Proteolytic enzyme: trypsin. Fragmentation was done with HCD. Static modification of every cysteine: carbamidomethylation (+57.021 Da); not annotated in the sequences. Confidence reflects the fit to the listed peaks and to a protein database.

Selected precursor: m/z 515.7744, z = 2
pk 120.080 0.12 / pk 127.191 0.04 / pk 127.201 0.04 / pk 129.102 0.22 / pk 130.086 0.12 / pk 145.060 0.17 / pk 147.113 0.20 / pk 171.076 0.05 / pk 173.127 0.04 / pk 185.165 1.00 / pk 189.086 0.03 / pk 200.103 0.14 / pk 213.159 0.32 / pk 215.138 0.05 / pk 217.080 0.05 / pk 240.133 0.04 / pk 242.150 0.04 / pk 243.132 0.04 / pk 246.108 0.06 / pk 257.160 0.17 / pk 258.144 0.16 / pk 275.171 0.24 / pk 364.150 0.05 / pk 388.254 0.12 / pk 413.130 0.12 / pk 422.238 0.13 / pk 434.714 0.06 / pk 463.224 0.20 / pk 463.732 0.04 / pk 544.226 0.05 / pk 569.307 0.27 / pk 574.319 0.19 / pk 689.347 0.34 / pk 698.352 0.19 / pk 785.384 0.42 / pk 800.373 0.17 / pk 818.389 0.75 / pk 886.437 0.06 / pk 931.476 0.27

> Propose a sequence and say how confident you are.
VLEDADLQK
Estimated probability: 0.99
Could also be: none found

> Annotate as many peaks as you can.
129.102 → y1-H2O
130.086 → y1-NH3
147.113 → y1
185.165 → a2
213.159 → b2
215.138 → internal LE-CO
242.150 → internal LQ
243.132 → internal LE
257.160 → y2-H2O
258.144 → y2-NH3
275.171 → y2
388.254 → y3
574.319 → y5
689.347 → y6
800.373 → y7-H2O
818.389 → y7
931.476 → y8
Likely interfering peptide: SGTSEFFQK [z=2] - b2 145.060, b3 246.108, y3 422.238, y4 569.307, y5 698.352, y6 785.384